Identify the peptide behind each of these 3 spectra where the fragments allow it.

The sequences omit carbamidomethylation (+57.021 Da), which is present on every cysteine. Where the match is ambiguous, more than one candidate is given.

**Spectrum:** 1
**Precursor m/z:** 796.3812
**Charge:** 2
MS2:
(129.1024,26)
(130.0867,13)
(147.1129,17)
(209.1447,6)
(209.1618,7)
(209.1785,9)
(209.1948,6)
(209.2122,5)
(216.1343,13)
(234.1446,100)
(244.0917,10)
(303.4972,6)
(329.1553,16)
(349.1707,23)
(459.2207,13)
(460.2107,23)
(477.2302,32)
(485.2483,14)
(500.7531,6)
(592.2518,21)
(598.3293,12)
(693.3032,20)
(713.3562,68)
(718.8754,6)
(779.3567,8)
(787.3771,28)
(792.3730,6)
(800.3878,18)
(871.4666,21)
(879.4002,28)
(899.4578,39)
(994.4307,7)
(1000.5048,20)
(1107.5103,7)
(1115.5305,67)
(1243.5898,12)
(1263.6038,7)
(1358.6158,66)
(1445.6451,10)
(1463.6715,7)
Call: no reliable match

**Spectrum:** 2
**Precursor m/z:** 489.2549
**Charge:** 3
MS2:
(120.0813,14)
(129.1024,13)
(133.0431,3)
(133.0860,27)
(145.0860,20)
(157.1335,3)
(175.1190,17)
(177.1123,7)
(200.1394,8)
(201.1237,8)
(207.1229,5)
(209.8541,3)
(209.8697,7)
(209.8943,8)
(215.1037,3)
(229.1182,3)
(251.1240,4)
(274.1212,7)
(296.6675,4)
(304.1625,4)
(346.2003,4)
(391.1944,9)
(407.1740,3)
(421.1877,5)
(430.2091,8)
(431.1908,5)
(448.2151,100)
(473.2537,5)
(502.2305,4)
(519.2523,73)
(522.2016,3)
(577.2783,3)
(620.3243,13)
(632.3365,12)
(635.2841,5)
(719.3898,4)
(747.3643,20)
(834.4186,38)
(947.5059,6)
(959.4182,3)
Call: AKLCFVDLAGSER [very high]
Modified residues: only the fixed ones
Formula: C63H104N18O20S
Precursor mass error: +2.3 ppm
Matched peaks:
y1	175.1190
y2	304.1625
y3	391.1944
y4	448.2151
y5	519.2523
y6	632.3365
y7	747.3643
b2	200.1394
b4	473.2537
b5	620.3243
b6	719.3898
b7	834.4186
b8	947.5059
y4-H2O	430.2091
y4-NH3	431.1908
y5-NH3	502.2305
y5-H2O^2	251.1240
internal DL-CO	201.1237
internal VD	215.1037
internal DL	229.1182
internal LC	274.1212
internal CFV	407.1740
internal LCF	421.1877
internal CFVD	522.2016
imm(F)	120.0813
imm(C(cam))	133.0431

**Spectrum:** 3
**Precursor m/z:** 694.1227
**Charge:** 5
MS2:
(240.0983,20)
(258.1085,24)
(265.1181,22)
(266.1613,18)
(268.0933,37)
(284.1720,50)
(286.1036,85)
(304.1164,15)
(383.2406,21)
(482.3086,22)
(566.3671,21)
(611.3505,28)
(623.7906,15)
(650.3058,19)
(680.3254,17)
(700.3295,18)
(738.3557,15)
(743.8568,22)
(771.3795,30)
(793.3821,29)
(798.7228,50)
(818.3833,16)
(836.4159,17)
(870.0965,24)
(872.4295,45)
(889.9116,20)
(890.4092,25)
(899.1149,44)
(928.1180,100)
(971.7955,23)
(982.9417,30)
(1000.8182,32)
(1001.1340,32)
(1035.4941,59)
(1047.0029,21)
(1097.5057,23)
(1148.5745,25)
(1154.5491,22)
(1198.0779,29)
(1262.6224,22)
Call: DSTYSMSSTLSLTKADYESHNLYTCEVVHK [very high]
Modified residues: only the fixed ones
Formula: C148H228N38O54S2
Precursor mass error: +1.9 ppm
Matched peaks:
y2	284.1720
y3	383.2406
y4	482.3086
y5	611.3505
y6	771.3795
y7	872.4295
y8	1035.4941
y9	1148.5745
y10	1262.6224
y12^2	743.8568
y14^2	889.9116
y16^2	982.9417
y17^2	1047.0029
y18^2	1097.5057
y20^3	798.7228
y21^3	836.4159
y22^3	870.0965
y23^3	899.1149
y24^3	928.1180
y25^3	971.7955
y26^3	1000.8182
b3	304.1164
y2-H2O	266.1613
b3-H2O	286.1036
internal TY	265.1181
y14^2 13C	890.4092

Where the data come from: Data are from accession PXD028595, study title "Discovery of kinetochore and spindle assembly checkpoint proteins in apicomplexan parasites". organism=Plasmodium berghei anka. The study seeks kinetochore and spindle assembly checkpoint proteins in apicomplexan parasites, which lack most canonical kinetochore components. Tagged candidate proteins in Plasmodium berghei were immunoprecipitated and their interacting partners identified by LC-MS/MS, leading to nine new apicomplexan kinetochore proteins. On-bead reduction (DTE), alkylation (iodoacetamide) and overnight trypsin digestion in urea/ammonium bicarbonate, C18 desalting; nanoLC (Easy nLC 1000, 25 cm C18, 90 min) on Q Exactive HF, data-dependent HCD top 20. Which instrument? Q Exactive HF.